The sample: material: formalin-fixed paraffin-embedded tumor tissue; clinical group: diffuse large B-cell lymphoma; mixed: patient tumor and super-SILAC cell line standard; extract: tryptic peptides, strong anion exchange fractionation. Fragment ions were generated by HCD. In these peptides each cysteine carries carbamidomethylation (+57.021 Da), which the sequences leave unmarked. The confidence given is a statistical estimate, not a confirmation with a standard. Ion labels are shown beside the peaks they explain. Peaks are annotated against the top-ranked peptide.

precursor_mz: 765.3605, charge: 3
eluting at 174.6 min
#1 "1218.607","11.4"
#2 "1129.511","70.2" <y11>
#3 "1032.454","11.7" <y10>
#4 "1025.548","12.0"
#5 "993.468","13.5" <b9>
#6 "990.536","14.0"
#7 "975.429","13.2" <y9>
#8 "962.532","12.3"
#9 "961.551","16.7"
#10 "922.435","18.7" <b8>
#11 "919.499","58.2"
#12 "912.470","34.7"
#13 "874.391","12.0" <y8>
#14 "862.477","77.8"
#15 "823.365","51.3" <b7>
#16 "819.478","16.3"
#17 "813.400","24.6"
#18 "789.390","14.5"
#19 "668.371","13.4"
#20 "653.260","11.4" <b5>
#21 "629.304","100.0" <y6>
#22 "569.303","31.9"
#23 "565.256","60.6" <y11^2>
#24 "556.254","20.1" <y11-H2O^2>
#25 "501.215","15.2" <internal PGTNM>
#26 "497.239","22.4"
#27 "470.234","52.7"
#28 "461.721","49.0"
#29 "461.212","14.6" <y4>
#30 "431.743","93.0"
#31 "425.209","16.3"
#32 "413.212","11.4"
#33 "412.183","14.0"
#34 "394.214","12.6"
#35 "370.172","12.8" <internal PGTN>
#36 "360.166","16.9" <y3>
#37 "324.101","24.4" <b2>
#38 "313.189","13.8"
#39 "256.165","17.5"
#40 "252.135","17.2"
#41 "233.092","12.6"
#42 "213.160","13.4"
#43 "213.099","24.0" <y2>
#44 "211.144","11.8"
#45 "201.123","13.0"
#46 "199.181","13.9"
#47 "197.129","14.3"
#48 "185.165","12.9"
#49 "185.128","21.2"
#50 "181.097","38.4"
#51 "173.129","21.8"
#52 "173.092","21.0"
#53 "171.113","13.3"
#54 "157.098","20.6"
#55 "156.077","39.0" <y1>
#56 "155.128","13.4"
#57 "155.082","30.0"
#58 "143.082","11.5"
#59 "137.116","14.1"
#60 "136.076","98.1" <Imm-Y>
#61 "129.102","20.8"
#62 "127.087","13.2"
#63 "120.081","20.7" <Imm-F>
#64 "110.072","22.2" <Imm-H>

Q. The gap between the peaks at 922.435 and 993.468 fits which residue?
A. Difference 71.033, in line with alanine (A) (residue mass 71.037).

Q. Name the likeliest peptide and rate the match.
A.
  YCSEILGVAATPGTNMPATFGH	0.99